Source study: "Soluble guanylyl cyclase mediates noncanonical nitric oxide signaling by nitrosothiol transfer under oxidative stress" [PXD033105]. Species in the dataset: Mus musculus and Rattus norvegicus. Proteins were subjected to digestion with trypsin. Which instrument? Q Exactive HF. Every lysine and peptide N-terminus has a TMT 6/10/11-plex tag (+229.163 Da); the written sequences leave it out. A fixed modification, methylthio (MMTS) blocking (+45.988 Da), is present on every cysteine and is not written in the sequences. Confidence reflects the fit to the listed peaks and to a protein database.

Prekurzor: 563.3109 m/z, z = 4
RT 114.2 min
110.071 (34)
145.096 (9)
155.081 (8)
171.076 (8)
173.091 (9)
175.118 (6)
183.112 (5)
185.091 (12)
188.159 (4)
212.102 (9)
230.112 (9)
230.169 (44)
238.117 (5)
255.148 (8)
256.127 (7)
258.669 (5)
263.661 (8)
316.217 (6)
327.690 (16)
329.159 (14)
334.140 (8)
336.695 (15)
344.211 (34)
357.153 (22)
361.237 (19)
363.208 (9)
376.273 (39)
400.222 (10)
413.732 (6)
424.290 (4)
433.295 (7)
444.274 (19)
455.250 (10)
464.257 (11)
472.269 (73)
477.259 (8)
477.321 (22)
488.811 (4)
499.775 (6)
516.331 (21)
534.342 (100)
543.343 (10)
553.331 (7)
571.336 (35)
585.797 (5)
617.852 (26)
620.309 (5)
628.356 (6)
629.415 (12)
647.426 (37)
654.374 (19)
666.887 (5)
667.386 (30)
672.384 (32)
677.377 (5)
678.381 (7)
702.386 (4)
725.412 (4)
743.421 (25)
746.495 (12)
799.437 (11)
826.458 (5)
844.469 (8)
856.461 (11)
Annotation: 145.096 is int. TA-CO, 155.081 is int. TA-H2O, 173.091 is int. TA, 212.102 is int. TQ-H2O, 230.112 is int. TQ, 230.169 is whole tag, 258.669 is y3-H2O++, 316.217 is a1, 344.211 is b1, 376.273 is y1, 444.274 is a2, 472.269 is b2, 477.321 is y2, 516.331 is y3-H2O, 534.342 is y3, 543.343 is a3, 553.331 is b3-H2O, 571.336 is b3, 629.415 is y4-H2O, 647.426 is y4, 654.374 is b4-H2O, 672.384 is b4, 725.412 is b5-H2O, 743.421 is b5, 746.495 is y5, 826.458 is b6-H2O, 844.469 is b6
Peptide call: NQVTATTADGSTQVIGTK
Match confidence: near certain, 99%
Calculated monoisotopic mass: 2249.2269 Da
Mass error: -5.5 ppm
Backbone bonds with an ion: 11 of 17
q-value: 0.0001
Protein: Dihydrolipoyl dehydrogenase, mitochondrial (Dld, Q6P6R2)
Order taken from the database: T7-Q13